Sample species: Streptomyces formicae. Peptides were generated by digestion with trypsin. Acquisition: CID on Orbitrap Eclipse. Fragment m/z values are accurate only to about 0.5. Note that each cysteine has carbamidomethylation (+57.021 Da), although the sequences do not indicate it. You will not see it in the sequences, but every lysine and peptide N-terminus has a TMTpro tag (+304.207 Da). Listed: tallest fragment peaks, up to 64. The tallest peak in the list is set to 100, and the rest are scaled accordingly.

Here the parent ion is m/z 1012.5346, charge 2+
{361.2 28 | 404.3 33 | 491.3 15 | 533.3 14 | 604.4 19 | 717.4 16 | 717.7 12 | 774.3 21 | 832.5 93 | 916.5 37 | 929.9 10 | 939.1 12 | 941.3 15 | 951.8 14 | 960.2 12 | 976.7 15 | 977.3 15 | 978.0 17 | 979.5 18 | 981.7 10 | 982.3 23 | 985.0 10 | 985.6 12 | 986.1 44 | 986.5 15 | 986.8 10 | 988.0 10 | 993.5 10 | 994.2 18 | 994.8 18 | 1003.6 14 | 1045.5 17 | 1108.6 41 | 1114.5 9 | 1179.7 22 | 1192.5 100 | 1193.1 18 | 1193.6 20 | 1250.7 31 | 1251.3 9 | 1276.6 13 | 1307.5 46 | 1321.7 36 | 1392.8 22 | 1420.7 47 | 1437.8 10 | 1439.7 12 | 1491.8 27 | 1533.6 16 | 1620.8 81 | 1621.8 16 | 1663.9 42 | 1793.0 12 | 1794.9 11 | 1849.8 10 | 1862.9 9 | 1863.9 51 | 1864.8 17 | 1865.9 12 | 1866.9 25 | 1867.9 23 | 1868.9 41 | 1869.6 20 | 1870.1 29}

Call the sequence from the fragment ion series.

Precursor m/z 1012.5346 at 2+ works out to 2023.055 Da neutral mass.

y ions: C-terminus first, starting mass water plus a proton (19.018):
y(n) 361.2: +342.2 = maybe R + W; order not shown
y(n) 533.3: +172.1 = maybe A + T, or D + G; order not shown
y(n) 774.3: +241.0 = maybe L/I + Q; order not shown
y(n) 916.5: +142.2 = a mass that would fit A + A
y(n) 1045.5: +129.0 = E
y(n) 1192.5: +147.0 = F
y(n) 1307.5: +115.0 = D
y(n) 1420.7: +113.2 = L/I
y(n) 1533.6: +112.9 = L/I
y(n) 1620.8: +87.2 = S
Beyond the last y ion, up to the whole peptide (MH+): 403.3 = V with the terminal +304.21

b ladder (N-terminus first), start = proton (1.007):
b1 404.3: +403.3 = V with the terminal +304.21
b2 491.3: +87.0 = S
b3 604.4: +113.1 = L/I
b4 717.4: +113.0 = L/I
b5 832.5: +115.1 = D
b6 979.5: +147.0 = F
b7 1108.6: +129.1 = E
b8 1179.7: +71.1 = A
b9 1250.7: +71.0 = A
b10 1321.7: +71.0 = A
b11 1392.8: +71.1 = A
b12 1491.8: +99.0 = V
b14 1663.9: +172.1 = maybe A + T, or D + G; order not shown
b15 1793.0: +129.1 = E
b16 1849.8: +56.8 = G
Mass difference, last b ion to MH+ minus H2O: 156.3 = R

Combined: VSLLDFEAAAAV(172.1 Da)EGR. These steps give only the mass of each gap. Read L as L or I.

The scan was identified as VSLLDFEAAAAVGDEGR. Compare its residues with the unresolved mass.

172.1 = GD (calculated 172.048)
The whole peptide comes to 2023.055 Da, against 2023.055 measured.

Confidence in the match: 99%
Fragment annotation: y3 361.2, y5 533.3, y8 774.3, y10 916.5, y11 1045.5, y12 1192.5, y13 1307.5, y14 1420.7, y15 1533.6, y16 1620.8, b1 404.3, b2 491.3, b3 604.4, b4 717.4, b5 832.5, b6 979.5, b7 1108.6, b8 1179.7, b9 1250.7, b10 1321.7, b11 1392.8, b12 1491.8, b14 1663.9, b15 1793.0, b16 1849.8, prec-H2O++ 1003.6, y16 13C 1621.8